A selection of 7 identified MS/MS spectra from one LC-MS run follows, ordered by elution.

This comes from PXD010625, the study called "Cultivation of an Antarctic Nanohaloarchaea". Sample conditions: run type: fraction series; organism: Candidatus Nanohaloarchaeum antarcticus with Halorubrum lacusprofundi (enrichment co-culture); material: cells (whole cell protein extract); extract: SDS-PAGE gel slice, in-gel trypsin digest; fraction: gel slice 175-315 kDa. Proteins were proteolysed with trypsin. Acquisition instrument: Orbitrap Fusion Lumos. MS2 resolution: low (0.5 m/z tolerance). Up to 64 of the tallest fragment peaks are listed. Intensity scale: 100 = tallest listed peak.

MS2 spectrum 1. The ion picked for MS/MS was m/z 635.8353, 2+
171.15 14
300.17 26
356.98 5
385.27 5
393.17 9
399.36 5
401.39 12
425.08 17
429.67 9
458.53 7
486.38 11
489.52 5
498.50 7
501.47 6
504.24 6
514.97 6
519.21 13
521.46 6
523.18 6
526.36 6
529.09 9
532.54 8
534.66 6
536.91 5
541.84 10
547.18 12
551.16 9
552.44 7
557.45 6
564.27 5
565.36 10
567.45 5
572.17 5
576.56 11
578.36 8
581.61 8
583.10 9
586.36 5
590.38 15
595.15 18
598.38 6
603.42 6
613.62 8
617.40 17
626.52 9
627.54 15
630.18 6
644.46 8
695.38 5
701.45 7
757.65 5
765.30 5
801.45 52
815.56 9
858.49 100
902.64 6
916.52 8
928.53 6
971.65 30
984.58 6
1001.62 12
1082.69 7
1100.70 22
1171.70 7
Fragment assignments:
y5: 519.21
y6 +A: 590.38
y8 +PN: 801.45
y8^2+: 401.39
y9 +G: 858.49
y9^2+: 429.67
y10 +L: 971.65
y10^2+: 486.38
y11 +E: 1100.70
y11^2+: 551.16
y12 +A: 1171.70
y12^2+: 586.36
b2 +VA: 171.15
b3 +E: 300.17
b6 +LGP: 567.45
y11-18: 1082.69
y11-18^2+: 541.84
a4: 385.27
Possible peptides:
- VAELGPNASGVEK (prob. 99%)
Cleavages seen: 8 of 12

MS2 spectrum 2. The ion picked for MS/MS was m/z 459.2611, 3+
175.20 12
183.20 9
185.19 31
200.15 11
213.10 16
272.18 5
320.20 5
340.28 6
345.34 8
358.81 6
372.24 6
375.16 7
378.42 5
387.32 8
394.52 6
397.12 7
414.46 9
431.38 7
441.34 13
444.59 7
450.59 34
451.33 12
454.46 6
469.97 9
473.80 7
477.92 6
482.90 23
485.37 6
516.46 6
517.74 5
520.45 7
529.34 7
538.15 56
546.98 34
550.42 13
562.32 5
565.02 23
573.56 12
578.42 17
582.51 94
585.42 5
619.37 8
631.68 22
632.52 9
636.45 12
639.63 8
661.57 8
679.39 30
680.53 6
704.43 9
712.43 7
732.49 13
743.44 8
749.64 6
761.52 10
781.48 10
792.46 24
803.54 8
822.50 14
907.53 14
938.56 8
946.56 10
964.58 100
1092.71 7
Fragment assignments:
y1 +R: 175.20
y3 +KQ: 431.38
y4 +F: 578.42
y5 +T: 679.39
y6 +L: 792.46
y7 +D: 907.53
y7^2+: 454.46
y8 +G: 964.58
y8^2+: 482.90
y9 +Q: 1092.71
y9^2+: 546.98
y10^2+ +A: 582.51
y11^2+ +V: 631.68
b2 +LV: 213.10
y8-18: 946.56
y10-18^2+: 573.56
b5-18: 451.33
b8-17: 781.48
a2: 185.19
a5: 441.34
y5 M+1: 680.53
Possible peptides:
- LVAQGDLTFKQR (prob. 99%)
Cleavages seen: 10 of 11

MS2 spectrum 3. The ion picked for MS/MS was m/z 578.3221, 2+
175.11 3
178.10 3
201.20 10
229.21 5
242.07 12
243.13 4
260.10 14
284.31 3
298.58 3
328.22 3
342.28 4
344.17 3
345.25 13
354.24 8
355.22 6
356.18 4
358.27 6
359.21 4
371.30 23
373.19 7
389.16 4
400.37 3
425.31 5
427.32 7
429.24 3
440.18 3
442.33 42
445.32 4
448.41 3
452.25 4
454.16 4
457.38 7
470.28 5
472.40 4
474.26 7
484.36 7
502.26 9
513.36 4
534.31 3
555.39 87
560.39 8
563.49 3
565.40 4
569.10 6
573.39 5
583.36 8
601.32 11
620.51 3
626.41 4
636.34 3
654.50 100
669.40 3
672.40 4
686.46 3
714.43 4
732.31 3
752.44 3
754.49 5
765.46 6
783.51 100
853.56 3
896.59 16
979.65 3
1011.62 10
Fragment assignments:
y1 +R: 175.11
y3 +PV: 371.30
y4 +A: 442.33
y5 +I: 555.39
y6 +V: 654.50
y7 +E: 783.51
y8 +L: 896.59
y9 +D: 1011.62
b3 +GSD: 260.10
b4 +L: 373.19
b5 +E: 502.26
b6 +V: 601.32
b7 +I: 714.43
y3-17: 354.24
y4-17: 425.31
y7-18: 765.46
b3-18: 242.07
b6-18: 583.36
a4: 345.25
a5: 474.26
Possible peptides:
- GSDLEVIAPVR (prob. 99%)
Cleavages seen: 8 of 10

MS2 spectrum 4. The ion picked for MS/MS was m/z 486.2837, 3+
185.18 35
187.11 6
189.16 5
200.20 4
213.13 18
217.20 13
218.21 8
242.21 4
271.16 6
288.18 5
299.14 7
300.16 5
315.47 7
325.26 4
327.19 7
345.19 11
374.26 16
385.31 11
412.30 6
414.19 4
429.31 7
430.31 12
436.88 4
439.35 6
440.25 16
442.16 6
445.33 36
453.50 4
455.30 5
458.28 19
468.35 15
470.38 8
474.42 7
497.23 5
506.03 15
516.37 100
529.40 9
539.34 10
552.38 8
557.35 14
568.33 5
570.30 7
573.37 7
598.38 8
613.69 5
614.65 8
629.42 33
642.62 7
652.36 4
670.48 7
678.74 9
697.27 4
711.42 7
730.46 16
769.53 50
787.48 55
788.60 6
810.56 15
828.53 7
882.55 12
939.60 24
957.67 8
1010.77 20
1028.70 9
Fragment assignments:
y4: 374.26
y5 +A: 445.33
y6 +A: 516.37
y7 +I: 629.42
y8 +T: 730.46
y9 +G: 787.48
y11 +GI: 957.67
y12 +A: 1028.70
b2 +LV: 213.13
b4 +SE: 429.31
b6 +AG: 557.35
b7 +I: 670.48
b9 +GT: 828.53
y2-18: 200.20
y9-18^2+: 385.31
y10-18: 882.55
y11-18: 939.60
y11-18^2+: 470.38
b6-18: 539.34
b7-18: 652.36
a2: 185.18
a6: 529.40
y9 M+1: 788.60
Possible peptides:
- LVSEAGIGTIAAGVAK (prob. 99%)
Cleavages seen: 10 of 15

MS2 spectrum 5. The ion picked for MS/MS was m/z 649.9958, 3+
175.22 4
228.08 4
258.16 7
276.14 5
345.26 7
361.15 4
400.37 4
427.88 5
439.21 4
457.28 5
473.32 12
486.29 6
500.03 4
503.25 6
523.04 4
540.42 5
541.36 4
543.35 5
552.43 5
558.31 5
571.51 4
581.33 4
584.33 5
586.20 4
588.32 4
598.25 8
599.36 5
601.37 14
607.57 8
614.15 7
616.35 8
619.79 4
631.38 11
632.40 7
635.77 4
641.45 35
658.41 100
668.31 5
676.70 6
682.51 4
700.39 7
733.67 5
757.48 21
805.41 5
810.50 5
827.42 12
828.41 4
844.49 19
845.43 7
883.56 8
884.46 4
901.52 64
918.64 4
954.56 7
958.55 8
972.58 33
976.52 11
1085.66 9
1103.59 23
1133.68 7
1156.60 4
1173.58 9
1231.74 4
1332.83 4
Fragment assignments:
y1 +R: 175.22
y3 +AV: 345.26
y4 +Q: 473.32
y5 +Q: 601.37
y6 +G: 658.41
y7 +V: 757.48
y8 +S: 844.49
y9 +G: 901.52
y10 +A: 972.58
y11 +M: 1103.59
y11^2+: 552.43
y12 +Q: 1231.74
y13 +T: 1332.83
b3 +GSM: 276.14
b5 +LN: 503.25
b9: 976.52
y5-17: 584.33
y6-17: 641.45
y9-18: 883.56
y10-18: 954.56
y11-18: 1085.66
b3-18: 258.16
b6-18: 598.25
b7-17: 700.39
b9-18: 958.55
b12-18: 1173.58
b6 or y12^2+: 616.35
b8-18 or y8-17: 827.42
Possible peptides:
- GSMLNLTQMAGSVGQQAVR (prob. 99%)
Cleavages seen: 14 of 18

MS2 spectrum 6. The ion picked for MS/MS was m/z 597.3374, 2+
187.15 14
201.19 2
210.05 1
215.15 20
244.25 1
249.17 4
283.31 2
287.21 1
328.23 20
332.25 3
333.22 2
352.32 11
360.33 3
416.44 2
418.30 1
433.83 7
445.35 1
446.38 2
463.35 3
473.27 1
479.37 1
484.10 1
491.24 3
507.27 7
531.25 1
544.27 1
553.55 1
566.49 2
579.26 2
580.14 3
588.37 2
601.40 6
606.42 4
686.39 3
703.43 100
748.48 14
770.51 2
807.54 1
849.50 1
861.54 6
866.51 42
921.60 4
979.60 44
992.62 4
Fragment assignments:
y3 +GQR: 360.33
y4 +F: 507.27
y5 +V: 606.42
y6 +P: 703.43
y6^2+: 352.32
y7 +Y: 866.51
y7^2+: 433.83
y8 +L: 979.60
b2 +TL: 215.15
b3 +L: 328.23
b4 +Y: 491.24
y6-17: 686.39
a2: 187.15
a4: 463.35
Possible peptides:
- TLLYPVFGQR (prob. 99%)
Cleavages seen: 6 of 9

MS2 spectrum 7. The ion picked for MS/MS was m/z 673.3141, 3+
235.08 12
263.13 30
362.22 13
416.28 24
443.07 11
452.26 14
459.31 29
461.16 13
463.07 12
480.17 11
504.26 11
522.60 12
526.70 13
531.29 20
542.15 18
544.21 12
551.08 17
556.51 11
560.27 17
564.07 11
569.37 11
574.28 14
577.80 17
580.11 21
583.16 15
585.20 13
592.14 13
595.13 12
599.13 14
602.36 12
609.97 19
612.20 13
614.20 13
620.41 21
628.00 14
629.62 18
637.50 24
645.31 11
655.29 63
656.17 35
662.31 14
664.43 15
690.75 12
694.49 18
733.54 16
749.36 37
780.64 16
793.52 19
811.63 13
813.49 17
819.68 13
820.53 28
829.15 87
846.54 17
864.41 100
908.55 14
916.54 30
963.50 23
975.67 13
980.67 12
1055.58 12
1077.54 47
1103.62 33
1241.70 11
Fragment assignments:
y4: 416.28
y5 +D: 531.29
y6 +M: 662.31
y7 +S: 749.36
y8 +D: 864.41
y9 +V: 963.50
y10 +N: 1077.54
y14^2+: 780.64
y15^2+ +P: 829.15
b2 +MM: 263.13
b3 +V: 362.22
b4 +P: 459.31
b7 +PAW: 813.49
b9 +QN: 1055.58
b10^2+ +V: 577.80
y6-17: 645.31
a2: 235.08
Possible peptides:
- MMVPPAWQNVDSMDAGLR (prob. 99%)
Cleavages seen: 11 of 17